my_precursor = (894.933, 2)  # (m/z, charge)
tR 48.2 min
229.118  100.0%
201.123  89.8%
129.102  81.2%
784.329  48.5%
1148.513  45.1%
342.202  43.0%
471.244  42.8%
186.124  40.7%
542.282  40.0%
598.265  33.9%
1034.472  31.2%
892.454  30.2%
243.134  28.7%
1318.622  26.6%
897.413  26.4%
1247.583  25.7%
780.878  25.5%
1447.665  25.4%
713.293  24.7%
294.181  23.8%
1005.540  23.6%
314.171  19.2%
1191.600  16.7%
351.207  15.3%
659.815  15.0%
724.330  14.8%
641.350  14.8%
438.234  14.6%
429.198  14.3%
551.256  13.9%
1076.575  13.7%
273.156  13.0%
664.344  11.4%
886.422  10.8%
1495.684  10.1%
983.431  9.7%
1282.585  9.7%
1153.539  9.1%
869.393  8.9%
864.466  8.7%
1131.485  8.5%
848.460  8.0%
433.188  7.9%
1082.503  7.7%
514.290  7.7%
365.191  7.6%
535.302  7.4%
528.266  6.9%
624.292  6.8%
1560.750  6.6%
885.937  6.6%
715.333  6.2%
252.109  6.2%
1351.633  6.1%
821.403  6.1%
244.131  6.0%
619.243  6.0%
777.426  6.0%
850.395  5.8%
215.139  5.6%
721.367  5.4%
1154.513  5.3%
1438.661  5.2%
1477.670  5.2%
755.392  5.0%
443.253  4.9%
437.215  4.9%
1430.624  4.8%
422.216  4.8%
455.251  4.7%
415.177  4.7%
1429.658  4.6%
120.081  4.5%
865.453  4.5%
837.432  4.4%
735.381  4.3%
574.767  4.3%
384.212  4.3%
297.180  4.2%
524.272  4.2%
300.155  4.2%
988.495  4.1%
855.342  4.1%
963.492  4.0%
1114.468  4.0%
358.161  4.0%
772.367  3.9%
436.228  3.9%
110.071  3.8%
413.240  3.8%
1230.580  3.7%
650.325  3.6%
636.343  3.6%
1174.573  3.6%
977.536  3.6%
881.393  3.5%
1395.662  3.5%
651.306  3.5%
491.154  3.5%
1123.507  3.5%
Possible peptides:
- DIIEAVNHIADC(+57.02)SGKF: 99%
Formula: C77H121N21O26S
Calculated mass: 1787.8512 Da
Intensity explained: 76%
Bond coverage: 13 of 15
Measured neutral mass: 1787.851 Da
Order not shown by the fragments: D1-I2, K15-F16
Peak assignments:
  229.118 b2
  201.123 a2
  784.329 y7
  1148.513 y10
  342.202 b3
  471.244 b4
  186.124 GK internal
  542.282 b5
  598.265 y5
  1034.472 y9
  892.454 b8
  243.134 IE internal
  1318.622 y12
  897.413 y8
  1247.583 y11
  780.878 y14^2
  1447.665 y13
  713.293 y6
  294.181 y2
  1005.540 b9
  314.171 IEA internal
  1191.600 b11
  659.815 y12^2
  724.330 y13^2
  641.350 b6
  438.234 y4
  1076.575 b10
  273.156 SGK internal
  886.422 prec-17^2
  1495.684 b14
  1131.485 y10-17
  433.188 C(+57.02)SGK internal
  514.290 a5
  365.191 NHI internal
  624.292 y11^2
  1560.750 y14
  715.333 y13-18^2
  252.109 NH internal
  1351.633 b12
  215.139 IE-28 internal
  1438.661 b13
  1477.670 b14-18
  755.392 b7
  443.253 a4
  437.215 HIAD internal
  1430.624 y13-17
  422.216 AVNH internal
  1429.658 y13-18
  120.081 immonium F
  574.767 y10^2
  524.272 b5-18
  300.155 EAV internal
  772.367 y14-17^2
  436.228 NHIA internal
  110.071 immonium H
  413.240 IEAV internal
  1174.573 b11-17
  977.536 a9
  651.306 y12-17^2

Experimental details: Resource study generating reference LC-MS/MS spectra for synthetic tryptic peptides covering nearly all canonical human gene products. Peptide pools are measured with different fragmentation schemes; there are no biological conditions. Conditions of this sample: run type: standard. Frag. method: HCD. Sample: chemically synthesised peptides.